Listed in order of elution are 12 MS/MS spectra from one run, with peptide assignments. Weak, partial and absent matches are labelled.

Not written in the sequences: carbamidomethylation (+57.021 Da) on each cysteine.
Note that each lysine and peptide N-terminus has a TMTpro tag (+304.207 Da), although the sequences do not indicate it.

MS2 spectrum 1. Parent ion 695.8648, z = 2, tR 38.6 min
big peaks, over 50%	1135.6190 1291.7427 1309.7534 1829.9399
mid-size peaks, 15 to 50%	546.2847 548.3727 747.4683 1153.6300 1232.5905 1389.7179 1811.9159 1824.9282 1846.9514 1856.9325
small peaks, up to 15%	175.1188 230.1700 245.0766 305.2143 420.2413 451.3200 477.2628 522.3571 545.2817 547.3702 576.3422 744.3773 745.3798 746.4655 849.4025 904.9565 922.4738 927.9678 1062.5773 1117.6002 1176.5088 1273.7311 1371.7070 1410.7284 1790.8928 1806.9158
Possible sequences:
#1 GDS(ph)PQAK (moderate, 75%)
Neutral mass: 1389.715 Da
Annotated peaks: y4 = 747.4683, b3-H3PO4 = 546.2847, y1 = 451.3200, b2 = 477.2628, tag ion = 305.2143, y2 = 522.3571

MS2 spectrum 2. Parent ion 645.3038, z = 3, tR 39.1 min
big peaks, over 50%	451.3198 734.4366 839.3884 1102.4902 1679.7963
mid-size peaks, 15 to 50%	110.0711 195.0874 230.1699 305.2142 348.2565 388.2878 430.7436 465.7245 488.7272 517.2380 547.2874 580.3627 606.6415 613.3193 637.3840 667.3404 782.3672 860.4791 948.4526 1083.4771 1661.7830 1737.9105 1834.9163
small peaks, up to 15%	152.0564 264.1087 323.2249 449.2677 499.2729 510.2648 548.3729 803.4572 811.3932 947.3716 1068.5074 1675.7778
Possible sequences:
#1 GSMSNGHGS(ph)PGEK isolated at M+1 (weak, 45%)
#2 GSMS(ph)N(deam)GHGSPGEK (very weak, 5%)
Neutral mass: 1932.890 Da (M+1 peak)
Annotated peaks, taking the likeliest candidate: y4 = 734.4366, y1 = 451.3198, Imm-H = 110.0711, y6-H3PO4 = 860.4791, y3 = 637.3840, b4 = 667.3404, tag ion = 305.2142, y2 = 580.3627, y6-H3PO4 2+ = 430.7436, b2 = 449.2677, y5-H3PO4 = 803.4572, y7-H3PO4 2+ = 499.2729

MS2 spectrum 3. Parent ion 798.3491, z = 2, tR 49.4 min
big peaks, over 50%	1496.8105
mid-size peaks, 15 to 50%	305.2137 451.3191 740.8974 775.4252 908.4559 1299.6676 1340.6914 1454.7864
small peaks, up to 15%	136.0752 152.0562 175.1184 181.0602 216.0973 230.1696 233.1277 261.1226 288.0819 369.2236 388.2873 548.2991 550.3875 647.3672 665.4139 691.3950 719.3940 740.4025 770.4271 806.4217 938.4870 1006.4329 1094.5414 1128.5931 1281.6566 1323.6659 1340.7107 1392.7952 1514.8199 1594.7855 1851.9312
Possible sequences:
#1 ENVQYSS(ph)VNGD (weak, 45%)
#2 ENVQYS(ph)SVNGD (weak, 40%)
Same sequence; the site is what is uncertain.
Neutral mass: 1594.684 Da
Annotated peaks, taking the likeliest candidate: b4 = 775.4252, tag ion = 305.2137, b2 = 548.2991, b3 = 647.3672, b5 = 938.4870, Imm-Y = 136.0752, y3-NH3 = 288.0819, b7-H3PO4 = 1094.5414

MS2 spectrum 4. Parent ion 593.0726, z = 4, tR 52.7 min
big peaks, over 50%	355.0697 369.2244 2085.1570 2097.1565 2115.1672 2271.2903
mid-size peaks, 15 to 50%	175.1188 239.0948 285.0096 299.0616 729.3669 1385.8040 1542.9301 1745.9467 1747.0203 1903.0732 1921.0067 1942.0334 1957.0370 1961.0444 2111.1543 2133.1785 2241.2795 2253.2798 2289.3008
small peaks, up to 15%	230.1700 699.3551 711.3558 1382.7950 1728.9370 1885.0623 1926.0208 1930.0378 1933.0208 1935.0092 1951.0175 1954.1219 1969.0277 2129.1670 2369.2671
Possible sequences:
#1 KEKEN(deam)GFS(ph)SPPR (very weak, 25%)
Neutral mass: 2368.261 Da
Annotated peaks: b11-H3PO4 = 2097.1565, y3 = 369.2244, b5 = 1542.9301, b9-H3PO4 = 1903.0732, y7-H3PO4 = 729.3669, y1 = 175.1188, b7 = 1747.0203, precursor = 2369.2671

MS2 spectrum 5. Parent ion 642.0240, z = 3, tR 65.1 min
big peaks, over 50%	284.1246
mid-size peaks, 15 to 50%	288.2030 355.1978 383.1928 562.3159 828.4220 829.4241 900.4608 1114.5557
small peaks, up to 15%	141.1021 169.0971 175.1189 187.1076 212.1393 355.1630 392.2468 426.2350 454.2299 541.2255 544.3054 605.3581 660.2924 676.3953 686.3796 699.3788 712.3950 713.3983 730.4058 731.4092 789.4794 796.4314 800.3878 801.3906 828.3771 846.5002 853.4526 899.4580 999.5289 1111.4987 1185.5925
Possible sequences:
#1 GSVGALGPQGPP(ox)GAP(ox)GIR (very weak, 35%)
Neutral mass: 1923.050 Da
Annotated peaks: y2 = 288.2030, y9 = 853.4526, y8 = 796.4314, b5 = 676.3953, y1 = 175.1189, y7 = 699.3788, b7 = 846.5002, b6 = 789.4794, b4 = 605.3581

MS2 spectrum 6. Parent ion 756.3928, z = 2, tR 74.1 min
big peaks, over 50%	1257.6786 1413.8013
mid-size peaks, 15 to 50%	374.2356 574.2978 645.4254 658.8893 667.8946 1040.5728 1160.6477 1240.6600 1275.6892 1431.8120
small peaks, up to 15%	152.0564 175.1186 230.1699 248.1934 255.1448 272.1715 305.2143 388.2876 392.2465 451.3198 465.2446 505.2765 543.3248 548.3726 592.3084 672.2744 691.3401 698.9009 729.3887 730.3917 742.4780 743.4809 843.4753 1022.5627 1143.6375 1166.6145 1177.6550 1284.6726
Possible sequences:
#1 S(ph)PTLGESLAPR (strong, 90%)
Elemental formula: C56[13C]7H108N15[15N]2O23P | Precursor mass error: -0.4 ppm | Neutral mass: 1510.771 Da | Residues the ladder does not order: P2-L4, G5-E6, S7-A9
Annotated peaks: y10 = 1040.5728, y5 = 543.3248, tag ion = 305.2143, y2-NH3 = 255.1448, y2 = 272.1715, y7 = 729.3887, y1 = 175.1186, y10-H2O = 1022.5627

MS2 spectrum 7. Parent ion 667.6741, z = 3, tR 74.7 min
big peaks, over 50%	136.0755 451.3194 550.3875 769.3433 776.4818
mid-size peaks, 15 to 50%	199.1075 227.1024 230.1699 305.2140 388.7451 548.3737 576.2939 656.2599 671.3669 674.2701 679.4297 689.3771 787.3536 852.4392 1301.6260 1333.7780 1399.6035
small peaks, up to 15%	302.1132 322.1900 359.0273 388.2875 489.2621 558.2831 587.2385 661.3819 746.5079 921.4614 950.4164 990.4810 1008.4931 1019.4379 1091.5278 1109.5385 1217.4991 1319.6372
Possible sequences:
#1 S(ph)DSIYSSTPEVK (very strong, 99%)
Elemental formula: C72[13C]14H140N15[15N]4O32P | Precursor mass error: +0.2 ppm | Neutral mass: 2000.000 Da | Residues the ladder does not order: S1-D2, S6-T8
Annotated peaks: y1 = 451.3194, y4 = 776.4818, y2 = 550.3875, Imm-Y = 136.0755, b4-H2O = 769.3433, internal PE = 227.1024, b4-H3PO4 = 689.3771, y4 2+ = 388.7451, y3 = 679.4297, internal TP = 199.1075, b3-H2O = 656.2599, b4 = 787.3536, b3-H3PO4 = 576.2939, b3 = 674.2701, b5-H3PO4 = 852.4392, tag ion = 305.2140, b2-H3PO4 = 489.2621, b5 = 950.4164, b2 = 587.2385, b6-H2O = 1019.4379

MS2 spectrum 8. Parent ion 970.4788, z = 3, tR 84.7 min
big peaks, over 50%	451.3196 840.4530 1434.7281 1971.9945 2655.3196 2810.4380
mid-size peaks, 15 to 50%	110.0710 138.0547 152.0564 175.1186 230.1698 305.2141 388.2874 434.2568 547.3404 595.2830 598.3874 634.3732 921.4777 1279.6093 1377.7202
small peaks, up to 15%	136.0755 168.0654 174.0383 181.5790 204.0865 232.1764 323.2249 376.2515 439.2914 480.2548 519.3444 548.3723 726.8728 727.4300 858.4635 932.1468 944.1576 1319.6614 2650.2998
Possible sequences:
#1 ELSHSPPREN(deam)S(ph)FESSLEFK (moderate, 80%)
Neutral mass: 2908.415 Da
Annotated peaks: b10-H2O = 1434.7281, y1 = 451.3196, b5-H2O = 840.4530, b1 = 434.2568, tag ion = 305.2141, internal PPREN(deam) = 595.2830, y2 = 598.3874, b3 = 634.3732, Imm-H = 110.0710, b2 = 547.3404, y3 = 727.4300, b10 2+ = 726.8728, b5 = 858.4635, a2 = 519.3444, internal PPRE = 480.2548

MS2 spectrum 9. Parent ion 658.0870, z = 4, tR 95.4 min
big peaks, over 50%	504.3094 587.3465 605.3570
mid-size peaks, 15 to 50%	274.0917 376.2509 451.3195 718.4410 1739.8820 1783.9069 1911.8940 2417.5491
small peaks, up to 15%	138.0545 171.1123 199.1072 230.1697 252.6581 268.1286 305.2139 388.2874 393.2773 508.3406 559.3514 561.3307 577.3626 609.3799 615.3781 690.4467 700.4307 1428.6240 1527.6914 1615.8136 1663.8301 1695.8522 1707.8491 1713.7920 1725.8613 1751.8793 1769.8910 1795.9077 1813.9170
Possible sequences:
#1 AQGRGEVGSGAGPGT(ph)Q(deam)AGPSAK (very weak, 35%)
#2 AQGRGEVGS(ph)GAGPGTQAGPSAK isolated at M+1 (very weak, 5%)
#3 AQGRGEVGSGAGPGT(ph)QAGPSAK isolated at M+1 (very weak, 5%)
#4 AQGRGEVGSGAGPGTQAGPS(ph)AK isolated at M+1 (very weak, 5%)
Neutral mass: 2628.319 Da
Annotated peaks, taking the likeliest candidate: b2 = 504.3094, b1 = 376.2509, y1 = 451.3195, tag ion = 305.2139, b3 = 561.3307

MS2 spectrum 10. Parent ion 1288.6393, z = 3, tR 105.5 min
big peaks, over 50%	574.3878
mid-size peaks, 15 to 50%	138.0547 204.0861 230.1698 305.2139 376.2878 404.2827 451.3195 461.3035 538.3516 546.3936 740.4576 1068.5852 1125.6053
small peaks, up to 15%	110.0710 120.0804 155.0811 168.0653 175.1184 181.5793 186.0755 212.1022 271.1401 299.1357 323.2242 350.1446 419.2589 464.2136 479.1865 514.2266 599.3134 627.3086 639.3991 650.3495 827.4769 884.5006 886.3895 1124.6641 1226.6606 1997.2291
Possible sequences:
#1 VGLPS(ph)PSSLVPGGSSQLSGN(deam)GNSATTGPSGSTTSK isolated at M+1 (moderate, 70%)
#2 VGLPS(ph)PSSLVPGGSSQLSGNGN(deam)SATTGPSGSTTSK isolated at M+1 (very weak, 15%)
Neutral mass: 3862.896 Da (M+1 peak)
Annotated peaks, taking the likeliest candidate: b3 = 574.3878, b2 = 461.3035, y9 = 1125.6053, y1 = 451.3195, a3 = 546.3936, tag ion = 305.2139, y2 = 538.3516, y8 = 1068.5852, b1 = 404.2827, a1 = 376.2878, y3 = 639.3991, internal PGG = 212.1022, y5 = 827.4769, internal PGGSSQ = 514.2266, internal PGGS = 299.1357, y6 = 884.5006, internal PG = 155.0811, b9-H3PO4 = 1124.6641, y10 = 1226.6606

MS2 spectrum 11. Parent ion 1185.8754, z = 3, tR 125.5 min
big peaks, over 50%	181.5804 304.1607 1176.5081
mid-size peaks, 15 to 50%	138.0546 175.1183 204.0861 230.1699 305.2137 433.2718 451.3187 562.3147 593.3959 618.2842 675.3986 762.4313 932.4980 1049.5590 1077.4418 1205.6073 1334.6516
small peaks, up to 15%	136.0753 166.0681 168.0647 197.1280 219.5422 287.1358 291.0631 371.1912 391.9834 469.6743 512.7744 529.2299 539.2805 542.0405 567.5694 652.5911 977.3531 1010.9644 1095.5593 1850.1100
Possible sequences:
#1 QELSTS(ph)YQELSEELEQVVENSEQADER isolated at M+2 (weak, 45%)
#2 QELST(ph)SYQELSEELEQVVENSEQADER isolated at M+2 (very weak, 30%)
#3 QELSTSYQELS(ph)EELEQVVENSEQADER isolated at M+2 (very weak, 10%)
Same sequence; the site is what is uncertain.
Neutral mass: 3554.604 Da (M+2 peak)
Annotated peaks, taking the likeliest candidate: y2 = 304.1607, y10 = 1176.5081, b4 = 762.4313, b3 = 675.3986, y9 = 1077.4418, tag ion = 305.2137, y1 = 175.1183, b2 = 562.3147, b6-H3PO4 = 932.4980, y5 = 618.2842, b1 = 433.2718, y2-NH3 = 287.1358, b7-H3PO4 = 1095.5593, internal QEL = 371.1912, Imm-Y = 136.0753

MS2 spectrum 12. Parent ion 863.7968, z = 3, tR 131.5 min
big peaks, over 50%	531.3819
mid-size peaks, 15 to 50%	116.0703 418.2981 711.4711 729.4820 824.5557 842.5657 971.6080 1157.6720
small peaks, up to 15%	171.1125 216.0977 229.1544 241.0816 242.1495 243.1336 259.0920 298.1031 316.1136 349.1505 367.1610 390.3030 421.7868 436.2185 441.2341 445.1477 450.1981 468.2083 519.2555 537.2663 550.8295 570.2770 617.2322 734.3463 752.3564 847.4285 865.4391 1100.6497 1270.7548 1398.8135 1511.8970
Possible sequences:
#1 IIPTLEEGLQLPS(ph)PTATSQLP (moderate, 80%)
#2 IIPTLEEGLQLPSPTATS(ph)QLP (very weak, 10%)
#3 IIPTLEEGLQLPSPTAT(ph)SQLP (very weak, 5%)
#4 IIPTLEEGLQLPSPT(ph)ATSQLP (very weak, 5%)
Same sequence; the site is what is uncertain.
Neutral mass: 2588.369 Da
Annotated peaks, taking the likeliest candidate: b2 = 531.3819, b4 = 729.4820, b6 = 971.6080, b1 = 418.2981, b8 = 1157.6720, b5 = 842.5657, b4-H2O = 711.4711, b5-H2O = 824.5557, y1 = 116.0703, b11 = 1511.8970, b7 = 1100.6497, internal PTLE = 441.2341, b10 = 1398.8135, b9 = 1270.7548, internal LE = 243.1336, y2 = 229.1544, internal EE = 259.0920, internal EE-H2O = 241.0816, internal EEG = 316.1136, internal PTLEE = 570.2770, internal LQ = 242.1495, a1 = 390.3030, internal GL = 171.1125, internal EEG-H2O = 298.1031, internal SQ = 216.0977

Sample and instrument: Organism: Mus musculus. The sample: material: chondrocytes; extract: phosphopeptide enriched (Fe-NTA); fraction: 03. Peptides were produced with trypsin as the protease. The spectra were recorded on Orbitrap Fusion Lumos.